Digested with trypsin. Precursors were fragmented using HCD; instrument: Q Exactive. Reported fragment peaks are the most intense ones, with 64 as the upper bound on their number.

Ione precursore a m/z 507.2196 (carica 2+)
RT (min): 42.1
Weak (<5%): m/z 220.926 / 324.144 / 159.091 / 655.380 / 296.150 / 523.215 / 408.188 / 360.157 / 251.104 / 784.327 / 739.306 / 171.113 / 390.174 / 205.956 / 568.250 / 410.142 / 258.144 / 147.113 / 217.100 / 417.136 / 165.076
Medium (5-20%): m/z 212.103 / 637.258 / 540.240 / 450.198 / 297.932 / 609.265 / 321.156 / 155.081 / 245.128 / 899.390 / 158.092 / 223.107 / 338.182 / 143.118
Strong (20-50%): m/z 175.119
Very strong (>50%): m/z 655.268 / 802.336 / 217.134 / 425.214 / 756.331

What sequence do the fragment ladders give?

With a charge of 2+, the precursor at m/z 507.2196 amounts to 1012.425 Da as a neutral molecule.

The y series is read from the C-terminus and starts from water plus a proton (19.018):
y1 175.119: +156.101 = R
y2 338.182: +163.063 = Y
y3 425.214: +87.032 = S
y4 540.240: +115.026 = D
y5 655.268: +115.028 = maybe D
y6 802.336: +147.068 = F
y7 899.390: +97.054 = P
The gap from the last y ion to the whole peptide (MH+) is 114.04, which corresponds to maybe N, or G + G

Reading, N- to C-terminus: <gap 114.04>PF<gap 115.028>DSYR (unresolved stretches are given as masses).

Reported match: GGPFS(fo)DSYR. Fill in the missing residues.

GG weighs 114.043, for the gap of 114.04.
S(fo) weighs 115.027, for the gap of 115.028.
Peptide mass: 1012.425 Da (calculated).

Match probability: 0.90
Assigned peaks:
| m/z | ion |
|---|---|
| 155.081 | internal-GP |
| 158.092 | y1-NH3 |
| 175.119 | y1 |
| 212.103 | b3 |
| 217.134 | internal-PF-CO |
| 223.107 | internal-SY-CO |
| 245.128 | internal-PF |
| 251.104 | internal-SY |
| 321.156 | y2-NH3 |
| 338.182 | y2 |
| 360.157 | internal-PFS(fo) |
| 408.188 | y3-NH3 |
| 425.214 | y3 |
| 450.198 | y7^2 |
| 523.215 | y4-NH3 |
| 540.240 | y4 |
| 637.258 | y5-H2O |
| 655.268 | y5 |
| 784.327 | y6-H2O |
| 802.336 | y6 |
| 899.390 | y7 |